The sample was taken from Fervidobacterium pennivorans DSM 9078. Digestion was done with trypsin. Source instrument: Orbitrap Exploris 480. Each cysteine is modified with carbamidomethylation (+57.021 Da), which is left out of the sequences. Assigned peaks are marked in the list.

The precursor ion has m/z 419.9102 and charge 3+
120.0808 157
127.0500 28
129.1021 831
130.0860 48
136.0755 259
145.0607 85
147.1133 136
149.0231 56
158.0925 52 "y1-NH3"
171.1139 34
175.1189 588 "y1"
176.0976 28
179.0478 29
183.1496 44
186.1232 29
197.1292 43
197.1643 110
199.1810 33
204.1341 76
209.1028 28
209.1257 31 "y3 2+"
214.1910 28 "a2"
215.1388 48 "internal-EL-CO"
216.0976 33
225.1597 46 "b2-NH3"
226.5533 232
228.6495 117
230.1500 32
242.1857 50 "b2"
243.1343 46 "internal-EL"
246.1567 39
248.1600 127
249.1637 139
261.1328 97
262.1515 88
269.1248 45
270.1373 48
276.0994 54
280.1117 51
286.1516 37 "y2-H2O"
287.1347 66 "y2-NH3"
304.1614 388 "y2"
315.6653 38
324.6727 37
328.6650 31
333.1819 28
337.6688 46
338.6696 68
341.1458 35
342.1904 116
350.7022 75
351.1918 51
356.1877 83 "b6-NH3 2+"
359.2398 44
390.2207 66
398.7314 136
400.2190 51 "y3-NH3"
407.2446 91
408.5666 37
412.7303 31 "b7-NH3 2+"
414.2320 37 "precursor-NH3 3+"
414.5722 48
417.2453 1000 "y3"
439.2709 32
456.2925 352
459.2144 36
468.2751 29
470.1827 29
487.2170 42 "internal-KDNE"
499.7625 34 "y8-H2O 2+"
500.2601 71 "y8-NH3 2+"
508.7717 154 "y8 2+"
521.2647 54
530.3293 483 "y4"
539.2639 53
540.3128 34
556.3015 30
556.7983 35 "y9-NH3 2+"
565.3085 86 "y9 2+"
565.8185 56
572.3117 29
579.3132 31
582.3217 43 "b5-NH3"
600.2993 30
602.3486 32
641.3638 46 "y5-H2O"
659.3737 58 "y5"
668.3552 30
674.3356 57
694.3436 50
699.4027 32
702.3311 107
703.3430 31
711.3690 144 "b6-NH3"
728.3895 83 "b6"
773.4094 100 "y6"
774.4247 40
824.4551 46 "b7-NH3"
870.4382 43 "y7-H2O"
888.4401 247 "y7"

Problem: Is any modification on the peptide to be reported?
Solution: No reportable modification.

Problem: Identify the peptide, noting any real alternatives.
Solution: KIKDNELIER [almost certain, 99%]

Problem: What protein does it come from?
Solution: Ribosomal RNA small subunit methyltransferase I (rsmI, H9UE62), residues 153 to 162.

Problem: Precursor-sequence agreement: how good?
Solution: Error -0.1 ppm vs. calculated m/z 419.9102.

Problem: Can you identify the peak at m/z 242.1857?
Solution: Assignment for m/z 242.1857: b2, i.e. the first 2 residues (KI), charge 1+.

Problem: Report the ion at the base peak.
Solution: That's y3 at m/z 417.2453, in other words the last 3 residues (IER), charge 1+.